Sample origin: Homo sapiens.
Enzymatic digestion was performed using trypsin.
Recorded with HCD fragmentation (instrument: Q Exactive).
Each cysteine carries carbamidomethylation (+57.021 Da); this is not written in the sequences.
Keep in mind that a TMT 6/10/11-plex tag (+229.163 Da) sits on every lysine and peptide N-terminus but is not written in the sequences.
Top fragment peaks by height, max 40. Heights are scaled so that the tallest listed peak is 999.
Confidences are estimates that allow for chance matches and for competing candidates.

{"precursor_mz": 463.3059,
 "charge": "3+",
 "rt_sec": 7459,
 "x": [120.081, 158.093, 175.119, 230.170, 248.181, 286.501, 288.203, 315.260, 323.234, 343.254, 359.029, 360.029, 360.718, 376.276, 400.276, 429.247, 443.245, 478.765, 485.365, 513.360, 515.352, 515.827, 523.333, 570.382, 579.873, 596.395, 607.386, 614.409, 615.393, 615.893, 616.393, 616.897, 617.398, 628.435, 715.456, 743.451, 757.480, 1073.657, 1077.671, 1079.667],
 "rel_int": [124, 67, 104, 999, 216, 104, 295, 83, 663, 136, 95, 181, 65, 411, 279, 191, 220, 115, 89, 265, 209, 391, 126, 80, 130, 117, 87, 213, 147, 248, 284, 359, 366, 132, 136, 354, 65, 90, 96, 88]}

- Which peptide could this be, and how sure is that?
  LGLTEIRK
Reliability: confident

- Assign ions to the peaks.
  {"tag ion": 230.170, "a1": 315.260, "y3²⁺": 323.234, "b1": 343.254, "y1": 376.276, "b2": 400.276, "a3": 485.365, "b3": 513.360, "y2-NH3": 515.352, "y7²⁺": 523.333, "b4-H2O": 596.395, "b4": 614.409, "y3-NH3": 628.435, "a5": 715.456, "b5": 743.451, "y4-NH3": 757.480}

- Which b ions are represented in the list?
  b1, b2, b3, b4 and b5.

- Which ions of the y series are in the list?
  y1, y3 and y7.

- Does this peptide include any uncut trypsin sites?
  Yes: after R7 (1 in all).

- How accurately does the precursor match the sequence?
  Theoretical m/z 463.3061; mass error -0.4 ppm.